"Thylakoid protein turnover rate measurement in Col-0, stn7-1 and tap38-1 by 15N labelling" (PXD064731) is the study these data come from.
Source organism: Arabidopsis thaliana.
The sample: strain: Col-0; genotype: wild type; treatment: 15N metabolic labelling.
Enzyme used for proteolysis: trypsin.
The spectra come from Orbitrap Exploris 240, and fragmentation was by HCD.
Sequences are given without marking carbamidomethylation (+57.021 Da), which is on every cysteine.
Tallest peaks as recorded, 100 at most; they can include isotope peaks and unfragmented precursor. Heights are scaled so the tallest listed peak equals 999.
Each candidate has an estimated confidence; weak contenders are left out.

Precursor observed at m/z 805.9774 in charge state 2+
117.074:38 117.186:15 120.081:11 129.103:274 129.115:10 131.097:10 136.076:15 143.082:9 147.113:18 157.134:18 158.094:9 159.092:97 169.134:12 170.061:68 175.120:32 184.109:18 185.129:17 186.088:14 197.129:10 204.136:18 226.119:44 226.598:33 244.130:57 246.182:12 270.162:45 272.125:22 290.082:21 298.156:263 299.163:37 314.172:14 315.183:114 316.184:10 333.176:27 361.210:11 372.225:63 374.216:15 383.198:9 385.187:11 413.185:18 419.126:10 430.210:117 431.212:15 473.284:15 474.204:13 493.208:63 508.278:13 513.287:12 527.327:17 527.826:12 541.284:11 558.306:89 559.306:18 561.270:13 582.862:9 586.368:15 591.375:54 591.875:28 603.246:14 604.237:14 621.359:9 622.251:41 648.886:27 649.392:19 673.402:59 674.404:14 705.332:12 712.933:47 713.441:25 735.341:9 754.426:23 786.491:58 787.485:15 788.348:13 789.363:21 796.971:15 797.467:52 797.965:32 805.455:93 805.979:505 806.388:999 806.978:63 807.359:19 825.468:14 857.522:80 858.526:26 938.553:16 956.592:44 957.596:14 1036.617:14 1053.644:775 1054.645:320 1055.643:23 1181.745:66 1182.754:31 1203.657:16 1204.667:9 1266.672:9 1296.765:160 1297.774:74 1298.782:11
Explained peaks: y1+ = 175.120, y3+ = 374.216, y4+ = 473.284, y5+ = 586.368, y6+ = 673.402, y7+ = 786.491, y8+ = 857.522, y9+ = 956.592, y10+ = 1053.644, y10++ = 527.327, y11+ = 1181.745, y11++ = 591.375, y12+ = 1296.765, y12++ = 648.886, y13++ = 712.933, b2+ = 315.183, b3+ = 430.210, b4+ = 558.306, b6+ = 754.426, b7+ = 825.468, b8+ = 938.553, b9++ = 513.287, y1-NH3+ = 158.094, y10-NH3+ = 1036.617, y11-NH3++ = 582.862, b2-NH3+ = 298.156, b3-NH3+ = 413.185, b4-NH3+ = 541.284, precursor-H2O++ = 796.971, precursor-NH3++ = 797.467, precursor++ = 805.979, AL-CO internal = 157.134, PV-CO internal = 169.134, AL internal = 185.129, PV internal = 197.129, KD internal = 244.130, KDK internal = 372.225, imm(R) = 129.115, imm(W) = 159.092, b2+ iso1 = 316.184, b3+ iso1 = 431.212, y10++ iso1 = 527.826, b4+ iso1 = 559.306, y11++ iso1 = 591.875, y12++ iso1 = 649.392, y6+ iso1 = 674.404, y13++ iso1 = 713.441, precursor-NH3++ iso1 = 797.965, y8+ iso1 = 858.526, y9+ iso1 = 957.596, y10+ iso1 = 1054.645, y10+ iso2 = 1055.643, y11+ iso1 = 1182.754, y12+ iso1 = 1297.774, y12+ iso2 = 1298.782
Hits: {"WKDKPVALSIVQAR": 0.99}
Mods: none
Precursor mass error: +6.1 ppm
Matched intensity: 62%
Backbone bonds with an ion: 12 of 13
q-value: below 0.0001
Measured neutral mass: 1609.940 Da